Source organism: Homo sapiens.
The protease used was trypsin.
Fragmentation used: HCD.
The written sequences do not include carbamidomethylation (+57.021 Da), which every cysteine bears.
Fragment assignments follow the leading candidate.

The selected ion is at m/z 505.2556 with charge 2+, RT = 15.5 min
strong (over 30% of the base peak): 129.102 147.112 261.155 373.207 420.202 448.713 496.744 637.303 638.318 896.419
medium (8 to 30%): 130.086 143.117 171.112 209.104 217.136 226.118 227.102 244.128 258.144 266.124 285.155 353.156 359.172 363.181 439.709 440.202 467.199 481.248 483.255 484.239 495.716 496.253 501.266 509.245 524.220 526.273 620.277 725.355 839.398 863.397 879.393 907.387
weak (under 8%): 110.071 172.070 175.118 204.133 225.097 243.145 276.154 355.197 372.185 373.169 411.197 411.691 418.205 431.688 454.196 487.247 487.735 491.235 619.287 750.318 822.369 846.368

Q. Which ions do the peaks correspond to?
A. {"147.112": "y1+ +K", "276.154": "y2+ +E", "373.207": "y3+ +P", "501.266": "y4+ +Q", "638.318": "y5+ +H", "725.355": "y6+ +S", "363.181": "y6++", "839.398": "y7+ +N", "420.202": "y7++", "896.419": "y8+ +G", "448.713": "y8++", "171.112": "b2+ +LG", "285.155": "b3+ +N", "372.185": "b4+ +S", "509.245": "b5+ +H", "637.303": "b6+ +Q", "863.397": "b8+ +PE", "129.102": "y1-H2O+", "130.086": "y1-NH3+", "258.144": "y2-H2O+", "355.197": "y3-H2O+", "483.255": "y4-H2O+", "484.239": "y4-NH3+", "822.369": "y7-NH3+", "411.197": "y7-H2O++", "411.691": "y7-NH3++", "879.393": "y8-NH3+", "439.709": "y8-H2O++", "440.202": "y8-NH3++", "491.235": "b5-H2O+", "619.287": "b6-H2O+", "620.277": "b6-NH3+", "359.172": "b7-NH3++", "846.368": "b8-NH3+", "143.117": "a2+", "481.248": "a5+", "496.253": "p-H2O++", "496.744": "p-NH3++", "172.070": "internal GN", "225.097": "internal SH", "226.118": "internal QP", "227.102": "internal PE", "266.124": "internal HQ", "353.156": "internal SHQ", "467.199": "internal NSHQ", "110.071": "immonium H"}

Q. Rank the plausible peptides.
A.
#1 LGNSHQPEK (prob. 0.99)